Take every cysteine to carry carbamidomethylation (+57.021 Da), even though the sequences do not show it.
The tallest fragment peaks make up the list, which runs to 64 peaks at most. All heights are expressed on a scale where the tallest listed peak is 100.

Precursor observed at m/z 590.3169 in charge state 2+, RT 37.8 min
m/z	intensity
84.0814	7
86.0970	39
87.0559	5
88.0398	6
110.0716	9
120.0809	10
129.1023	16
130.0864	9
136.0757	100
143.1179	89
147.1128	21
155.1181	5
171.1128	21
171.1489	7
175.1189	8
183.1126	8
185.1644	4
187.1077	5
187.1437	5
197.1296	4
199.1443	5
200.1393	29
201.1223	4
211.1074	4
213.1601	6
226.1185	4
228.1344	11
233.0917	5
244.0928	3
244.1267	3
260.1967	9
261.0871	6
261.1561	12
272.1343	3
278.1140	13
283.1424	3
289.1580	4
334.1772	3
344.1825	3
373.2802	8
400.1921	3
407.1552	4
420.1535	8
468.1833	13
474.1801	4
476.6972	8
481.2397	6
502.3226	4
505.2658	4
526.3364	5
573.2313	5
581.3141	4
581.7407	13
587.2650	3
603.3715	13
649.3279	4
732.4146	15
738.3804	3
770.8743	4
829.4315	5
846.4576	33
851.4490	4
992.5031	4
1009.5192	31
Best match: GIYNETELLK (near certain, 99%)
Modifications: none
Molecular formula: C53H86N12O18
Mass error: +0.8 ppm
Share of listed intensity explained: 65%
Bonds covered: 8 of 9
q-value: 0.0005
Stretches of unproven order: G1-I2
Fragment assignments: y1+ +K at 147.1128, y2+ +L at 260.1967, y3+ +L at 373.2802, y4+ +E at 502.3226, y5+ +T at 603.3715, y6+ +E at 732.4146, y7+ +N at 846.4576, y8+ +Y at 1009.5192, y8++ at 505.2658, b2+ +GI at 171.1128, b3+ +Y at 334.1772, y1-H2O+ at 129.1023, y1-NH3+ at 130.0864, y7-NH3+ at 829.4315, a2+ at 143.1179, p-H2O++ at 581.3141, internal-NE at 244.0928, internal-YN at 278.1140, internal-TEL at 344.1825, internal-YNE at 407.1552, internal-NETE at 474.1801, immonium K-NH3 at 84.0814, immonium L/I at 86.0970, immonium N at 87.0559, immonium Y at 136.0757

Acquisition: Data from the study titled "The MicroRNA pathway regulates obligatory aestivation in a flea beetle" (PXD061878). The sample was taken from Psylliodes chrysocephalus. Conditions of this sample: material: whole body, adult females (pool of 4). Protease used: trypsin. The spectra come from Q Exactive, and fragmentation was by HCD.